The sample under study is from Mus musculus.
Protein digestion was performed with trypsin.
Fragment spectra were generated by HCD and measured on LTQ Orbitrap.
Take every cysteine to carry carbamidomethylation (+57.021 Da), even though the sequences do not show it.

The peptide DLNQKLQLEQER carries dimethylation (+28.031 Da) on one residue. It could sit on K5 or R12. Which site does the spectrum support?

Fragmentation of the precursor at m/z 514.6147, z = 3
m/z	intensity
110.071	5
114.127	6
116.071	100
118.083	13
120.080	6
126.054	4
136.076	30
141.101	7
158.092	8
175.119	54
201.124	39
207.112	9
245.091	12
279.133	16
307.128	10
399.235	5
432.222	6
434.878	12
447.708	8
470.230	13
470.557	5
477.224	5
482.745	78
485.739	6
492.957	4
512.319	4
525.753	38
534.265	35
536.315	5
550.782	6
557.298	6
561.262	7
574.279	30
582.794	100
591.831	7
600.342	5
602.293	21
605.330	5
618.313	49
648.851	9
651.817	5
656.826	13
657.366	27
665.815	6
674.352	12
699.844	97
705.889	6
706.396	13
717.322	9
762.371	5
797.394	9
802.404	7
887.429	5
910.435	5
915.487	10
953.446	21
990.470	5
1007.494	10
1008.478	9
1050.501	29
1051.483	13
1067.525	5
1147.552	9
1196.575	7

DLNQK[+28.0313]LQLEQER, modified at K5. Placement on K5 fits y1 at 175.119, y5 at 674.352 and y7 at 915.487; placement on R12 does not.

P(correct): 0.90
Peak annotations:
- y1-NH3, 158.092
- y1, 175.119
- a2, 201.124
- y3, 432.222
- y8^2, 536.315
- y4, 561.262
- y9-NH3^2, 591.831
- y9^2, 600.342
- y10-NH3^2, 648.851
- y10^2, 657.366
- y5, 674.352
- y6, 802.404
- y7, 915.487